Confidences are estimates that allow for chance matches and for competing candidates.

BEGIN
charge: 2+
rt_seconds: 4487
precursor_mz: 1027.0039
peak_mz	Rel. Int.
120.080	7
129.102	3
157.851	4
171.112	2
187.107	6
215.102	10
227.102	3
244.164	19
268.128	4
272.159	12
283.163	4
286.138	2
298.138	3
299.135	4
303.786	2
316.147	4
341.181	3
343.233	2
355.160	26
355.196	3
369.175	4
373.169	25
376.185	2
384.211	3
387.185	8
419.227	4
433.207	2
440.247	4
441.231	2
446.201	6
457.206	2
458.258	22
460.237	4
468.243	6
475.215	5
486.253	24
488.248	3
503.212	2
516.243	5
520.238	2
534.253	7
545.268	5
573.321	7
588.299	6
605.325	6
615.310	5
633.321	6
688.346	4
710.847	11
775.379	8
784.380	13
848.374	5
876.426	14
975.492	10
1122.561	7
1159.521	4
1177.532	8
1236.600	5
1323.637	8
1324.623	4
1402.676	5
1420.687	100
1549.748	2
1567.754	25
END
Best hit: DVTGLFPSNFVTSDLSEPK (99%)
Molecular formula: C92H141N21O32
Calculated mass: 2052.0052 Da
Precursor error: -5.8 ppm
Cleavages seen: 15 of 18
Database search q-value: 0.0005
From protein: Signal transducing adapter molecule 1-like (LOC116298874, A0A6P8ICA8)
Order taken from the database: D1-V2, S16-E17, P18-K19
Peak identities: y2 +PK (244.164), y4 +SE (460.237), y5 +L (573.321), y6 +D (688.346), y7 +S (775.379), y8 +T (876.426), y9 +V (975.492), y9++ (488.248), y10 +F (1122.561), y11 +N (1236.600), y12 +S (1323.637), y13 +P (1420.687), y13++ (710.847), y14 +F (1567.754), y14++ (784.380), b2 +DV (215.102), b3 +T (316.147), b4 +G (373.169), b5 +L (486.253), b6 +F (633.321), y1-H2O (129.102), y3-H2O (355.196), y13-H2O (1402.676), y14-H2O (1549.748), b3-H2O (298.138), b4-H2O (355.160), b5-H2O (468.243), b6-H2O (615.310), a2 (187.107), a5 (458.258), a6 (605.325), int. GL (171.112), int. EP (227.102), int. TGL (272.159), int. PSN (299.135), int. TGLF (419.227), int. FPSN (446.201), int. PSNFV (545.268), imm(F) (120.080)

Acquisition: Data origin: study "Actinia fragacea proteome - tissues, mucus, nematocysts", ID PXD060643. Sample: Actinia fragacea. Peptides were generated by digestion with trypsin. For these measurements the instrument was Q Exactive HF and fragmentation was done by HCD.